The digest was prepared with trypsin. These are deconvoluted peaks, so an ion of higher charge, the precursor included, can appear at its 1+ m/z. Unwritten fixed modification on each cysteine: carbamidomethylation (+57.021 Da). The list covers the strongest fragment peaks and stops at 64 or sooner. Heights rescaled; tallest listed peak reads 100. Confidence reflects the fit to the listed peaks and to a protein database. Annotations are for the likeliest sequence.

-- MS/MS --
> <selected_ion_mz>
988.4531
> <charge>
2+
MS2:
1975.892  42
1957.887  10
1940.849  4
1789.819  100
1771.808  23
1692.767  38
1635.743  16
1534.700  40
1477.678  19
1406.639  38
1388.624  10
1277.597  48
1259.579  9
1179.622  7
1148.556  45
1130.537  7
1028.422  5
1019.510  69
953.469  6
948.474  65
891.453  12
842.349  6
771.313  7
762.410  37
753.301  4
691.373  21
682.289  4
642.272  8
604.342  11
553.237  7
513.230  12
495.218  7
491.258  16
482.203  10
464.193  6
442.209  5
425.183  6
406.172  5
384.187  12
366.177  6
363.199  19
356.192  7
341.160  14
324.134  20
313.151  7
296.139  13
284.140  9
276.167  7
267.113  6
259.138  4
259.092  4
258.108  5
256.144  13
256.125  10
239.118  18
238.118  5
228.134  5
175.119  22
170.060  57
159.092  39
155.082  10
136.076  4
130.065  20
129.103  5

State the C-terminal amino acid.
Arginine, symbol R.

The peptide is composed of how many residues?
Residue count: 19.

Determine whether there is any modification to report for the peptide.
None to report.

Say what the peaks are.
| m/z | ion |
|---|---|
| 175.119 | y1 +R |
| 276.167 | y2 +T |
| 363.199 | y3 +S |
| 491.258 | y4 +Q |
| 604.342 | y5 +L |
| 691.373 | y6 +S |
| 762.410 | y7 +A |
| 891.453 | y8 +E |
| 948.474 | y9 +G |
| 1019.510 | y10 +A |
| 1148.556 | y11 +E |
| 1277.597 | y12 +E |
| 1406.639 | y13 +E |
| 1477.678 | y14 +A |
| 1534.700 | y15 +G |
| 1635.743 | y16 +T |
| 1692.767 | y17 +G |
| 1789.819 | y18 +P |
| 284.140 | b2 +WP |
| 341.160 | b3 +G |
| 442.209 | b4 +T |
| 259.138 | y2-NH3 |
| 1130.537 | y11-H2O |
| 1259.579 | y12-H2O |
| 1388.624 | y13-H2O |
| 1771.808 | y18-H2O |
| 256.144 | a2 |
| 1975.892 | p |
| 155.082 | PG internal |
| 258.108 | GAE internal |
| 259.092 | EE internal |
| 313.151 | PGTG internal |
| 384.187 | PGTGA internal |
| 513.230 | PGTGAE internal |
| 159.092 | imm. W |

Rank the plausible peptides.
WPGTGAEEEAGEASLQSTR 0.99

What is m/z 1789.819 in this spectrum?
m/z 1789.819 = y18; the last 18 residues (PGTGAEEEAGEASLQSTR), charge 1+.

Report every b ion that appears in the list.
b2, b3 and b4.

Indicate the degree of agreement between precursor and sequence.
Referenced to the computed m/z of 988.4532, the error is -0.1 ppm.